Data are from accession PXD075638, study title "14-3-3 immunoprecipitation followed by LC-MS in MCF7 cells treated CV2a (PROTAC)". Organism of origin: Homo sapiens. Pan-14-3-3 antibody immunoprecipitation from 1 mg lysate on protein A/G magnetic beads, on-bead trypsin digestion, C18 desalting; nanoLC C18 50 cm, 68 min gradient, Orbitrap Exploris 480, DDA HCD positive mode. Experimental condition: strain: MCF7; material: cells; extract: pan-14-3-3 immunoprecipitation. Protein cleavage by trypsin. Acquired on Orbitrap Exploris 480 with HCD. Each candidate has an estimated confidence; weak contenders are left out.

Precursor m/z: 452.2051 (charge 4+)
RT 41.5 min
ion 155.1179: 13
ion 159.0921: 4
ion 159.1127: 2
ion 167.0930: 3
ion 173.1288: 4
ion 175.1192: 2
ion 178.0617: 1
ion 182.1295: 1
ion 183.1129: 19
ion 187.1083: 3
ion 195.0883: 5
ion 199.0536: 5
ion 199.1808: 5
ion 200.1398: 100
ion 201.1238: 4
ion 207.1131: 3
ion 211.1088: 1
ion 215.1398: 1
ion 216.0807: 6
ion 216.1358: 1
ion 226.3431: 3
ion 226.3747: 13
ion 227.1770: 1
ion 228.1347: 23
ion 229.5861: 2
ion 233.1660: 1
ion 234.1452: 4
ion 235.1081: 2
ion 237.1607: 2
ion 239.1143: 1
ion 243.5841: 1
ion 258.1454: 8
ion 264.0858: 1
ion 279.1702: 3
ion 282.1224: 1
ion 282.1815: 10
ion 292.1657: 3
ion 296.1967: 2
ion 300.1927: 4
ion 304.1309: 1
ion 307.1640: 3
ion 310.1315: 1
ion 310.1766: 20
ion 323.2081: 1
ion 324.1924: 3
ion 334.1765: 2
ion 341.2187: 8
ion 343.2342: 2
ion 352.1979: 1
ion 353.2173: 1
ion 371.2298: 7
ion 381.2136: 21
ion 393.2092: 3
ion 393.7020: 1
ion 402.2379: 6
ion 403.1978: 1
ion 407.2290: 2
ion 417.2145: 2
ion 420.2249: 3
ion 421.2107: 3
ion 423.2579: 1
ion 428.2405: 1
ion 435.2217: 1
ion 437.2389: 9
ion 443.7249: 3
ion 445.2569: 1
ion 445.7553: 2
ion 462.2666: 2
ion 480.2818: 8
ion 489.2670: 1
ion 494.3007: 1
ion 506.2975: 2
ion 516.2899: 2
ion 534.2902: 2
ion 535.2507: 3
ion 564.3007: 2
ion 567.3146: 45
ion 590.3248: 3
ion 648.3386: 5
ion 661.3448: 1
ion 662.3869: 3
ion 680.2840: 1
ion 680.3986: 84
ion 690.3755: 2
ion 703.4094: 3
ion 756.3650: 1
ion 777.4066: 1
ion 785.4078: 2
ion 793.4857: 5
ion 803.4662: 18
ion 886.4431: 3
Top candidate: C(+57.02)MGHSSFITHLDWSK, probable
PTMs: carbamidomethylation on C1 | Monoisotopic mass: 1804.8025 Da | Cleavages seen: 6 of 14 | From protein: Echinoderm microtubule-associated protein-like 3 (EML3, Q32P44) | Position in protein: 722-736 | Protein's organism: Homo sapiens | Order not fixed by the main ion series: C1-H4, S5-I8, T9-H10, S14-K15
Ion assignments:
y2 234.1452
y3 420.2249
y4 535.2507
y5 648.3386
y7 886.4431
y7++ 443.7249
b4++ 243.5841
y2-H2O 216.1358
y3-NH3 403.1978
a2 264.0858
imm(W) 159.0921